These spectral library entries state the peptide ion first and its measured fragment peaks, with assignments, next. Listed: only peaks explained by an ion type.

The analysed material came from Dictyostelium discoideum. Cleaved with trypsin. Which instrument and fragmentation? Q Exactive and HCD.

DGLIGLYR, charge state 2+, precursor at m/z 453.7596
86.097[100] <immonium L/I>
508.290[29] <y4>
621.375[19] <y5>
286.141[12] <b3>
136.076[9] <immonium Y>
175.120[8] <y1>
258.147[7] <a3>
173.056[7] <b2>
321.157[6] <y2-NH3>
158.093[3] <y1-NH3>
145.061[3] <a2>
338.183[2] <y2>
143.119[2] <internal GL-CO>
88.040[1] <a1>
171.113[1] <internal GL>
451.271[1] <y3>
491.258[1] <y4-NH3>
Match confidence: confident

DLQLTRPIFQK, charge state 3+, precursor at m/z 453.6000
201.124[100] <a2>
120.081[31] <immonium F>
101.072[28] <immonium Q>
129.103[26] <y1-H2O>
258.145[15] <y2-NH3>
147.113[15] <y1>
557.334[14] <y9-H2O++ 13C>
501.807[13] <y8++>
130.087[12] <y1-NH3>
229.119[12] <b2>
556.836[11] <y9-H2O++>
565.837[9] <y9++>
889.531[6] <y7>
445.268[4] <y7++>
422.242[4] <y3>
371.241[3] <internal LTR>
632.378[3] <y5>
257.162[3] <y2-H2O>
138.092[3] <y2++>
Match confidence: confident

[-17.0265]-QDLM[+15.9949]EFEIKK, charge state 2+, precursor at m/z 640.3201
129.103[100] <y1-H2O>
147.113[58] <y1>
608.319[47] <p-CH4SO++>
275.209[41] <y2>
487.188[38] <b4>
793.447[37] <y6>
340.151[33] <b3>
130.087[32] <y1-NH3>
664.405[27] <y5>
616.228[25] <b5>
388.293[20] <y3>
277.086[20] <internal M[+15.9949]E>
876.486[16] <y7-CH4SO>
517.333[16] <y4>
470.746[14] <y7++>
940.489[14] <y7>
257.198[12] <y2-H2O>
277.120[12] <internal EF>
699.299[12] <b6-CH4SO>
406.162[12] <internal EFE>
312.155[12] <a3>
438.747[11] <y7-CH4SO++>
775.434[11] <y6-H2O>
242.187[10] <internal IK>
552.230[9] <b5-CH4SO>
527.288[8] <y8++>
388.149[8] <internal EFE-H2O>
495.290[8] <y8-CH4SO++>
423.187[7] <b4-CH4SO>
120.081[4] <immonium F>
Match confidence: confident

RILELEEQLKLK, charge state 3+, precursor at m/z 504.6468
512.321[100] <b4>
129.103[96] <y1-H2O>
625.405[53] <b5>
147.113[29] <y1>
242.187[27] <y2-H2O>
383.280[26] <b3>
484.325[14] <a4>
754.442[14] <b6>
758.484[14] <y6>
260.199[12] <y2>
597.408[12] <a5>
887.517[11] <y7>
112.088[9] <immonium R-NH3>
501.377[9] <y4>
130.087[8] <y1-NH3>
Match confidence: confident